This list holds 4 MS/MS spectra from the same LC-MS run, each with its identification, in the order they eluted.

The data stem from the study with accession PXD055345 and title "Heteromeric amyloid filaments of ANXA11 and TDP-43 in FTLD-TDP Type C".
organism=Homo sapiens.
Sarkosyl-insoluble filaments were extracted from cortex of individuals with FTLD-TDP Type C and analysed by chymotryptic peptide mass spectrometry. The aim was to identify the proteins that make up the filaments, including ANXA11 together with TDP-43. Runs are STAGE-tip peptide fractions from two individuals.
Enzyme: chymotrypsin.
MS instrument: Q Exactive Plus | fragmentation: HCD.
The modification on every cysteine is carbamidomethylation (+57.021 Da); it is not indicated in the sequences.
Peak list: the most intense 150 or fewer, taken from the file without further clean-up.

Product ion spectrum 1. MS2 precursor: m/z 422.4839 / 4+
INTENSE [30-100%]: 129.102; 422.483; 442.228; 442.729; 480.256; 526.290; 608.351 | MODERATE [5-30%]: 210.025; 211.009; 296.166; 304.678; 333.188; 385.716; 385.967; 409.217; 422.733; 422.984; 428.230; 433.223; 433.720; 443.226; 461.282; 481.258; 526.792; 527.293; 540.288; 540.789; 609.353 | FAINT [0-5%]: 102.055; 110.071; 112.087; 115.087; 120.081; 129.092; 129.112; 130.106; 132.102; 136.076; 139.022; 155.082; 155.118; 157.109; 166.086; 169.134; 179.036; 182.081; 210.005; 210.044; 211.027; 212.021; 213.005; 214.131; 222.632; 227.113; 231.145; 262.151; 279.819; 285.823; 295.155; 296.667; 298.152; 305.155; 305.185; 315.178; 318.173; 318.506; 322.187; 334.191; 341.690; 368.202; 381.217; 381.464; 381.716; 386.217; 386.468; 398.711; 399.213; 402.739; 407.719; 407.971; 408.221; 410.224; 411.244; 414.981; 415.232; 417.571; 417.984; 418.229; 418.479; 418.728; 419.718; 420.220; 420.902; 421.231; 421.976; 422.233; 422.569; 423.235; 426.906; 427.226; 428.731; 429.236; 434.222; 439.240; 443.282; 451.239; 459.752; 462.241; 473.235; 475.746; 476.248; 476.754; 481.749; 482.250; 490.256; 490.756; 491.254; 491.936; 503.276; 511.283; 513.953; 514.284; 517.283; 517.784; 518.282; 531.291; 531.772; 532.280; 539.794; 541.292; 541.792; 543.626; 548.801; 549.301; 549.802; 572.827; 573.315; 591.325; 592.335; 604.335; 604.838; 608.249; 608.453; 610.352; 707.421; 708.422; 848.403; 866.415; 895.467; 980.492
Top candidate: RGPGASRGGSPVKASRF
Assignment confidence: near certain
Interpreted peaks: 166.086 is y1, 322.187 is y2, 409.217 is y3, 480.256 is y4, 608.351 is y5, 304.678 is y5^2, 707.421 is y6, 402.739 is y7^2, 503.276 is y10^2, 491.936 is y15^3, 214.131 is b2, 368.202 is b4, 439.240 is b5, 341.690 is b7^2, 398.711 is b9^2, 442.228 is b10^2, 295.155 is b10^3, 980.492 is b11, 490.756 is b11^2, 540.288 is b12^2, 604.335 is b13^2, 426.906 is b14^3, 462.241 is y4-H2O, 591.325 is y5-NH3, 296.166 is y5-NH3^2, 866.415 is b10-NH3, 433.223 is b10-H2O^2, 481.749 is b11-H2O^2, 531.772 is b12-NH3^2, 129.112 is a1, 411.244 is a5, 417.984 is prec-H2O^4, 418.229 is prec-NH3^4, 422.483 is prec^4, 155.082 is int(GP), 315.178 is int(ASR), 112.087 is imm R-NH3, 120.081 is imm F, 296.667 is y5-NH3^2 isotope, 399.213 is b9^2 isotope, 410.224 is y3 isotope, 418.479 is prec-NH3^4 isotope, 418.728 is prec-NH3^4 2nd isotope, 422.733 is prec^4 isotope, 422.984 is prec^4 2nd isotope, 423.235 is prec^4 3rd isotope, 433.720 is b10-H2O^2 isotope, 434.222 is b10-H2O^2 2nd isotope, 442.729 is b10^2 isotope, 443.226 is b10^2 2nd isotope, 481.258 is y4 isotope, 482.250 is b11-H2O^2 isotope, 491.254 is b11^2 isotope, 540.789 is b12^2 isotope, 541.292 is b12^2 2nd isotope, 541.792 is b12^2 3rd isotope, 604.838 is b13^2 isotope, 609.353 is y5 isotope, 610.352 is y5 2nd isotope, 708.422 is y6 isotope

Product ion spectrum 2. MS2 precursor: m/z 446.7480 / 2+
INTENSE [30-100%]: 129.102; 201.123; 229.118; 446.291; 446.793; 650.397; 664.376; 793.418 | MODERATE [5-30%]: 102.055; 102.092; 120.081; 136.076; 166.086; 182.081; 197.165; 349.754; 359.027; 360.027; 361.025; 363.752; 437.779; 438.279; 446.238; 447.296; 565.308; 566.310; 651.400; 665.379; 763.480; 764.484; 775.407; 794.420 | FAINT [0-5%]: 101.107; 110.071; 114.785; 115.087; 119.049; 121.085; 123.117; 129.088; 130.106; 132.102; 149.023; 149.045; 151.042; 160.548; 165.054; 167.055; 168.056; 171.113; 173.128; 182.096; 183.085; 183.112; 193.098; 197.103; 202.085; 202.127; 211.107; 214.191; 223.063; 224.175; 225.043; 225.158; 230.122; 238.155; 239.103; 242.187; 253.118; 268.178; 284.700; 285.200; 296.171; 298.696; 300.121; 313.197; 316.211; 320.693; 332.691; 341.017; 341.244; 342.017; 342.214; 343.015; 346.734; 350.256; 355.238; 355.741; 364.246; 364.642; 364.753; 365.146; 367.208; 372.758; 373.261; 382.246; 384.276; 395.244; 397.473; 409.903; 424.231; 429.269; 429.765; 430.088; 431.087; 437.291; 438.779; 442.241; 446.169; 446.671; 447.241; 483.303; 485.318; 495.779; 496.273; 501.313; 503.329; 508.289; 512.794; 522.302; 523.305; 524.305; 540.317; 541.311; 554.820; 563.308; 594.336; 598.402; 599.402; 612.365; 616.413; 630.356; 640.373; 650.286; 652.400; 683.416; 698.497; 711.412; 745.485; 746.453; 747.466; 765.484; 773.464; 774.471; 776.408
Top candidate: VEVGRVAY
Assignment confidence: near certain
Interpreted peaks: 182.081 is y1, 253.118 is y2, 508.289 is y4, 565.308 is y5, 664.376 is y6, 332.691 is y6^2, 793.418 is y7, 229.118 is b2, 541.311 is b5, 640.373 is b6, 320.693 is b6^2, 711.412 is b7, 775.407 is y7-H2O, 211.107 is b2-H2O, 201.123 is a2, 683.416 is a7, 171.113 is int(VA), 313.197 is int(VGR), 442.241 is int(EVGR), 102.055 is imm E, 136.076 is imm Y, 183.085 is y1 isotope, 202.127 is a2 isotope, 230.122 is b2 isotope, 566.310 is y5 isotope, 665.379 is y6 isotope, 776.408 is y7-H2O isotope, 794.420 is y7 isotope

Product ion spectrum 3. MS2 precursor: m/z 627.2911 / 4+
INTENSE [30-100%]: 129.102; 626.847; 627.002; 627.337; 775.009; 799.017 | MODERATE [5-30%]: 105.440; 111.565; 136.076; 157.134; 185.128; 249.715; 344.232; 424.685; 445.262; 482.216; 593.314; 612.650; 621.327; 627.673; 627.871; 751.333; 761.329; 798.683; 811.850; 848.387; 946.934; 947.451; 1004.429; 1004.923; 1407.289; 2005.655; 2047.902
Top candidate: LAADKDGNVTCEREVPGPDCRF
Assignment confidence: very likely
Interpreted peaks: 482.216 is y3, 751.333 is y6, 848.387 is y7, 424.685 is y7^2, 947.451 is y8, 761.329 is y12^2, 811.850 is y13^2, 946.934 is y16^2, 1004.429 is y17^2, 185.128 is b2, 157.134 is a2, 1004.923 is y17^2 isotope

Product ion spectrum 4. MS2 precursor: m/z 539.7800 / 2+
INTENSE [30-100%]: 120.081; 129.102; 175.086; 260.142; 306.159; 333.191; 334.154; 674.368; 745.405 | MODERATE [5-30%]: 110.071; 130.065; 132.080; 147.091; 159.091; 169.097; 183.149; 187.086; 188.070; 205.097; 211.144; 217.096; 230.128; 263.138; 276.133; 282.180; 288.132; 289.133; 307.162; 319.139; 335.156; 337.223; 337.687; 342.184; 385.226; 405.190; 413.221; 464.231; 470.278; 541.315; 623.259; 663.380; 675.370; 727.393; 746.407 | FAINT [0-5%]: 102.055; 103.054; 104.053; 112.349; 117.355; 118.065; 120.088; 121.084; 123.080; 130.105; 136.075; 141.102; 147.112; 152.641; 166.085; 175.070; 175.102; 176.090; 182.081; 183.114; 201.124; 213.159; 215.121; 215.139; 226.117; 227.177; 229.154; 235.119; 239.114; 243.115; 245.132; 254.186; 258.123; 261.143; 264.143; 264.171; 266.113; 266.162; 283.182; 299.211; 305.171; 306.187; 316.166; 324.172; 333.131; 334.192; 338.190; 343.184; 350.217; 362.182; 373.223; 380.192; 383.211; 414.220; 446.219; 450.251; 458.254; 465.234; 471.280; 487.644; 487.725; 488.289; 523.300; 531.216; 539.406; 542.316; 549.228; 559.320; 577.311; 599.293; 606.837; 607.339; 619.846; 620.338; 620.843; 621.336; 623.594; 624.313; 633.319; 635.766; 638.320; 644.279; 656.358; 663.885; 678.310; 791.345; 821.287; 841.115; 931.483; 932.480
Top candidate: FWAPIMKW
Assignment confidence: near certain
Interpreted peaks: 205.097 is y1, 333.191 is y2, 464.231 is y3, 577.311 is y4, 674.368 is y5, 337.687 is y5^2, 745.405 is y6, 931.483 is y7, 334.154 is b2, 405.190 is b3, 187.086 is y1-H2O, 316.166 is y2-NH3, 446.219 is y3-H2O, 306.159 is a2, 141.102 is int(AP-CO), 169.097 is int(AP), 183.149 is int(PI-CO), 211.144 is int(PI), 230.128 is int(WA-CO), 245.132 is int(IM), 258.123 is int(WA), 260.142 is int(MK), 282.180 is int(API), 342.184 is int(PIM), 373.223 is int(IMK), 413.221 is int(APIM), 470.278 is int(PIMK), 104.053 is imm M, 120.081 is imm F, 159.091 is imm W, 121.084 is imm F isotope, 261.143 is int(MK) isotope, 283.182 is int(API) isotope, 307.162 is a2 isotope, 334.192 is y2 isotope, 335.156 is b2 isotope, 338.190 is y5^2 isotope, 343.184 is int(PIM) isotope, 414.220 is int(APIM) isotope, 465.234 is y3 isotope, 471.280 is int(PIMK) isotope, 675.370 is y5 isotope, 746.407 is y6 isotope, 932.480 is y7 isotope